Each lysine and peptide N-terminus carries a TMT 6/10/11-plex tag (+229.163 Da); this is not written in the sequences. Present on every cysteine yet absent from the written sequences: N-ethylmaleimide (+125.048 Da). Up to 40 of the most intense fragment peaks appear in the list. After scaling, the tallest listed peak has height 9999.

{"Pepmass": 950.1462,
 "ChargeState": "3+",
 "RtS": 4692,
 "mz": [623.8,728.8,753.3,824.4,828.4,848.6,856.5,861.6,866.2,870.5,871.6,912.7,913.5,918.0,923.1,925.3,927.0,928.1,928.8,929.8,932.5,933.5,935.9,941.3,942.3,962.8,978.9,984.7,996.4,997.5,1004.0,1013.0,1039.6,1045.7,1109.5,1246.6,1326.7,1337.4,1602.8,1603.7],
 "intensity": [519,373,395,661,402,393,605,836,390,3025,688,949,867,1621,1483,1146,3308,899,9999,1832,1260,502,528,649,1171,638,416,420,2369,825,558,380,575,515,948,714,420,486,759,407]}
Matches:
  ELNNQNPWTFEHIATANM(ox)FGIR: 0.99
Mods: oxidation on M18
Chemical formula: C124[13C]4H191N34[15N]O37S
Theoretical neutral mass: 2847.3965 Da
Cleavages seen: 9 of 21
Protein match: Large ribosomal subunit protein uL16m (Mrpl16, Q99N93)
Protein positions: 206-227
Taxon: Mus musculus
Observed mass: 2847.417 Da
Order not shown by the fragments: E1-Q5, P7-T9, F10-E11, N17-R22
What each peak is:
* 753.3 = y6
* 824.4 = y7
* 925.3 = y8
* 996.4 = y9
* 1109.5 = y10
* 1246.6 = y11
* 623.8 = y11^2
* 828.4 = b5
* 942.3 = b6
* 1326.7 = b9
* 1602.8 = b11
* 870.5 = b12^2
* 927.0 = b13^2
* 1013.0 = b15^2
* 861.6 = b12-18^2
* 918.0 = b13-18^2
* 1004.0 = b15-18^2
* 997.5 = y9 isotope
* 1603.7 = b11 isotope

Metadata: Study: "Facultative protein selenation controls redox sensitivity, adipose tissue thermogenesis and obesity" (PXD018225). Sample organism: Mus musculus. The proteins underwent trypsin digestion. Spectra were acquired by CID fragmentation; the instrument was LTQ Orbitrap Velos. Expect fragment mass errors of up to 0.5 m/z.